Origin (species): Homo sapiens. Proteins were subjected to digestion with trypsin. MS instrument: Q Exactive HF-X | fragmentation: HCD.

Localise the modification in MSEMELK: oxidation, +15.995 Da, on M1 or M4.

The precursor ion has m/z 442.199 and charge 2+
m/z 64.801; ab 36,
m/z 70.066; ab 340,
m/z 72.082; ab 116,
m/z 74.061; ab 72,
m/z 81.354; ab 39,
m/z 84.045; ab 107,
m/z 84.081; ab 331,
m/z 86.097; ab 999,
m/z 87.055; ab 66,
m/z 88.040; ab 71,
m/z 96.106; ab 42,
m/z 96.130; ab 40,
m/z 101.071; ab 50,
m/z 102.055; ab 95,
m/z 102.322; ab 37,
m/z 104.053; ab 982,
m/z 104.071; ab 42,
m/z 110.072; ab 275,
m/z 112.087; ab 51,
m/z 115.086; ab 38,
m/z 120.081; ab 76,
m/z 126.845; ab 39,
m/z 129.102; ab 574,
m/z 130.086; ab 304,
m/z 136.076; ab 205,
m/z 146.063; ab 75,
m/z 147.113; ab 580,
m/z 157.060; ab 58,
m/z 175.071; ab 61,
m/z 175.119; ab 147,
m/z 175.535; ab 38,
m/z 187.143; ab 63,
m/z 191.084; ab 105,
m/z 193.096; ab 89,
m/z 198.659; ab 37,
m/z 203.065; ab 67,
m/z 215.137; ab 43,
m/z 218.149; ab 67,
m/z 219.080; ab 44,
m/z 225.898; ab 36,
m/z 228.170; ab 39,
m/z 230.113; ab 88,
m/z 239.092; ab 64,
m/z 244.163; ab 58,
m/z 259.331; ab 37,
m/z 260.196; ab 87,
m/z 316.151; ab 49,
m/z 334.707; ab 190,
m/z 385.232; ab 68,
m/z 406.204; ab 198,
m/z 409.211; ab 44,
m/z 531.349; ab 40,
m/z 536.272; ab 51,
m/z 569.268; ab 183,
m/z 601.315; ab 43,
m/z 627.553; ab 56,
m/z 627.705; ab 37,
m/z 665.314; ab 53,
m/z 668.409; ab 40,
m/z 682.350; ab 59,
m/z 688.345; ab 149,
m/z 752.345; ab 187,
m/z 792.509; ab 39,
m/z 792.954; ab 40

The location is M4: MSEM[Oxidation]ELK. Ion(s) y4 at 536.272, y5 at 665.314 and y6 at 752.345: match for M4, no match for M1.

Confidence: very strong
Interpreted peaks: immonium E-H2O = 84.045, immonium K-NH3 = 84.081, immonium L/I = 86.097, immonium E = 102.055, immonium M = 104.053, y1-H2O = 129.102, y1-NH3 = 130.086, y1 = 147.113, a2 = 191.084, b2 = 219.080, y2 = 260.196, y4 = 536.272, y5-CH4SO = 601.315, y5 = 665.314, y6-CH4SO = 688.345, y6 = 752.345